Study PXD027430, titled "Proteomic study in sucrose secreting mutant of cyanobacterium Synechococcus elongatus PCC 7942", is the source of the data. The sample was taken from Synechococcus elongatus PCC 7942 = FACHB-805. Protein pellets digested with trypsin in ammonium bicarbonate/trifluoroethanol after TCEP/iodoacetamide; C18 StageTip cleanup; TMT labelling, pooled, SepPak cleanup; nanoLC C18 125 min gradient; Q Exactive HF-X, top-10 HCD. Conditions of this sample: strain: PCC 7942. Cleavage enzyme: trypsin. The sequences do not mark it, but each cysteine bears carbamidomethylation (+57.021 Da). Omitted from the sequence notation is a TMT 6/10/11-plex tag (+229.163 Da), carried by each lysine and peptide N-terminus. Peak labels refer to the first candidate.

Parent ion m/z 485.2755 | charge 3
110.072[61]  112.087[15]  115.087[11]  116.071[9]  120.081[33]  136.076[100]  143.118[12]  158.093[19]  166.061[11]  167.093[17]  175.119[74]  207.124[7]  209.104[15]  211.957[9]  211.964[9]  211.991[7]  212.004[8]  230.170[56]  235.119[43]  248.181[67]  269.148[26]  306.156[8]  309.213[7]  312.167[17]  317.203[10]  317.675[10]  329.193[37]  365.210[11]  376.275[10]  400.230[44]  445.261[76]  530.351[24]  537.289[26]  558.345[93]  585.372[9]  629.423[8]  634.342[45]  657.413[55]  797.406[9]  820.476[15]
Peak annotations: y_1 +R at 175.119, y_3 +PG at 329.193, y_4 +A at 400.230, y_5 +H at 537.289, y_5++ at 269.148, y_6 +P at 634.342, y_6++ at 317.675, y_7 +Y at 797.406, b_1 +S at 317.203, b_2 +Q at 445.261, b_3 +L at 558.345, b_4 +V at 657.413, b_5 +Y at 820.476, y_1-NH3 at 158.093, y_3-NH3 at 312.167, a_3 at 530.351, a_4 at 629.423, internal PH-CO at 207.124, internal HA at 209.104, internal PH at 235.119, internal PHA at 306.156, imm(H) at 110.072, imm(R-NH3) at 112.087, imm(Y) at 136.076, cleaved tag at 230.170
Proposed sequence: SQLVYPHAPGR
Confidence: almost certain, 99%
Modifications: only the fixed ones
Molecular formula: C63[13C]4H105N18[15N]O17
Precursor error: +0.4 ppm
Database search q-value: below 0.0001
Observed mass: 1452.805 Da
Order not shown by the fragments: P9-G10